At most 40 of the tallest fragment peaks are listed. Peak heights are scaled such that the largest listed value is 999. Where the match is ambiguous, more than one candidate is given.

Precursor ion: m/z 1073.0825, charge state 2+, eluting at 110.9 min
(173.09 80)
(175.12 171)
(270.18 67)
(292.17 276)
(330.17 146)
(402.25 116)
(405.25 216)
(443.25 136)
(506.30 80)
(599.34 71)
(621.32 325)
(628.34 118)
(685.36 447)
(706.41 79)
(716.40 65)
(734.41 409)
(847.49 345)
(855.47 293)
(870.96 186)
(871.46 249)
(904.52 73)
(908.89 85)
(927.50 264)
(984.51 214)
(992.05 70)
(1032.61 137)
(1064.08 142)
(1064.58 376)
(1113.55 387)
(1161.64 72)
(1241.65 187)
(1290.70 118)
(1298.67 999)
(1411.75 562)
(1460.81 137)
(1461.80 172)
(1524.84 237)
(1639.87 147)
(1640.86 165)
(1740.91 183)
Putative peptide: YKITDIIGKEEGIGPENLR, probability 0.99
Elemental formula: C95H157N25O31 | Share of listed intensity explained: 90% | Cleavages seen: 14 of 18 | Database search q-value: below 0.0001 | Protein: Acetyl-CoA carboxylase 1 (ACACA, Q13085) | Residues: 1780-1798 | Observed mass: 2144.150 Da
Peak identities: y1 175.12, b2 292.17, int(ITD) 330.17, y3 402.25, b3 405.25, int(ITDI) 443.25, b4 506.30, b5 621.32, y5 628.34, y6 685.36, b6-H2O 716.40, b6 734.41, b7 847.49, y8 855.47, y16^2+ 870.96, y16^2+ iso1 871.46, b8 904.52, y17^2+ 927.50, y9 984.51, b9 1032.61, precursor-H2O^2+ 1064.08, precursor-NH3^2+ 1064.58, y10 1113.55, y11 1241.65, b11 1290.70, y12 1298.67, y13 1411.75, b13 1460.81, y14 1524.84, y15 1639.87, y16 1740.91

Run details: The study's record names Homo sapiens and Mus musculus. Enzyme used for proteolysis: trypsin. Instrument | Q Exactive.